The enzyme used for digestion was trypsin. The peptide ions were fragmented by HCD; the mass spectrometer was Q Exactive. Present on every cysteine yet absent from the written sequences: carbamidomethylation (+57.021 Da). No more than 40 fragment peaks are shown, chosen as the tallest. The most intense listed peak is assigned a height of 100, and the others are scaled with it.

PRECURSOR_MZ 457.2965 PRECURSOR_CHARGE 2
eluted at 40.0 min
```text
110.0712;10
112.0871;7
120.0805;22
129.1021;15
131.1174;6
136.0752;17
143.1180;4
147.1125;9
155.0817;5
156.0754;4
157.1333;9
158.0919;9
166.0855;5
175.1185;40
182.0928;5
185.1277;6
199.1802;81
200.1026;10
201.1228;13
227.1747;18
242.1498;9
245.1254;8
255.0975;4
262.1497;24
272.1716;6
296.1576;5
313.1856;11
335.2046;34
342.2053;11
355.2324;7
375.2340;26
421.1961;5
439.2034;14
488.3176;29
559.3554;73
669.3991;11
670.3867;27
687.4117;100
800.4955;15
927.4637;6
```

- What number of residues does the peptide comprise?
  It has 8 residues.

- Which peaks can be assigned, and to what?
  175.1185 y1
262.1497 y2
375.2340 y3
488.3176 y4
559.3554 y5
687.4117 y6
800.4955 y7
227.1747 b2
355.2324 b3
158.0919 y1-NH3
245.1254 y2-NH3
669.3991 y6-H2O
670.3867 y6-NH3
335.2046 y6-H2O++
199.1802 a2
157.1333 AL-CO internal
185.1277 AL internal
200.1026 QA internal
201.1228 LS internal
242.1498 LQ internal
313.1856 LQA internal
112.0871 immonium R-NH3

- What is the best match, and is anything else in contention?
  LLQALLSR
Assignment confidence: high, 99%

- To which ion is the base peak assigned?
  The annotation at m/z 687.4117 is y6, which stands for the last 6 residues (QALLSR), charge 1+.